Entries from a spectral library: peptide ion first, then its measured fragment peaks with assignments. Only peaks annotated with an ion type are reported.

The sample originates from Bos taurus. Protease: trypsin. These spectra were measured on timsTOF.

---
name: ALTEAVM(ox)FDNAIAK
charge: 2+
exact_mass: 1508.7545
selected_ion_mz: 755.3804
ions:
  218.149: 6  # y2
  286.175: 8  # b3
  397.204: 11  # b4-18
  401.201: 5  # internal TEAV
  415.215: 19  # b4
  468.240: 35  # b5-18
  486.251: 39  # b5
  548.276: 10  # y10^2
  567.311: 10  # b6-18
  631.335: 43  # y6
  723.375: 8  # precursor-64^2
  778.402: 35  # y7
  861.441: 23  # y8-64
  879.414: 13  # b8
  907.427: 7  # y8-18
  908.399: 4  # y8-17
  925.435: 100  # y8
  1024.504: 92  # y9
  1031.543: 15  # y10-64
  1095.541: 67  # y10
  1179.532: 5  # b11
  1224.589: 17  # y11
  1325.632: 10  # y12
  1509.745: 26  # precursor
Conf.: confident, 99%